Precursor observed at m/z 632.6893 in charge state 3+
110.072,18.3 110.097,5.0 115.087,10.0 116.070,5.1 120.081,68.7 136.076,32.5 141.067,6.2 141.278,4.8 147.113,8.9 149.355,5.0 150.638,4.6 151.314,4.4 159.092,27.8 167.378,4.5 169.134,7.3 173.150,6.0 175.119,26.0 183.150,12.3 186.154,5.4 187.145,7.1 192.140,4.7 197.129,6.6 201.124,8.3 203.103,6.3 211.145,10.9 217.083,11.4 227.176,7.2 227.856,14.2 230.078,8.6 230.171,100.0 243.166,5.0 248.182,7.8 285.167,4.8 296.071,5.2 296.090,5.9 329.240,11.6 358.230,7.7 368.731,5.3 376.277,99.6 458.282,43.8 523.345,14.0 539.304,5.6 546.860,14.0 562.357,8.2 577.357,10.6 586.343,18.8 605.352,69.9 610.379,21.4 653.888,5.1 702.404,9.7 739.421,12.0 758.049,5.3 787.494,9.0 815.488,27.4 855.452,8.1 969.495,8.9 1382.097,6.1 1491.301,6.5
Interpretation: [TMT6plex]-VEFPLLNDESFK[TMT6plex] (99%)
Formula: C83[13C]8H140N16[15N]2O25
Calculated monoisotopic mass: 1895.0446 Da
Precursor error: +0.8 ppm
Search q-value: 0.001
From protein: Coiled-coil and C2 domain-containing protein 1-like (l(2)gd1, Q9VKJ9)
Location: 690-701
Species: Drosophila melanogaster
Neutral mass: 1895.046 Da
Order not fixed by the main ion series: L6-D8
Peak assignments: imm. F = 120.081; internal PL-CO = 183.150; internal PL = 211.145; internal ES = 217.083; internal LL = 227.176; internal ND = 230.078; cleaved tag = 230.171; b1 = 329.240; y1 = 376.277; b2 = 458.282; y2 = 523.345; a3 = 577.357; b3 = 605.352; y3 = 610.379; b4 = 702.404; y4 = 739.421; a5 = 787.494; b5 = 815.488

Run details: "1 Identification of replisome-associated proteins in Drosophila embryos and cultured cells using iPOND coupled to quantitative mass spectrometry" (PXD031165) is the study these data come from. The material is from Drosophila melanogaster. Experimental condition: extract: iPOND streptavidin pull-down of EdU-labelled nascent chromatin; multiplexed conditions: EdU pulse and thymidine chase replicates. Protease: trypsin. Fragmentation technique: HCD.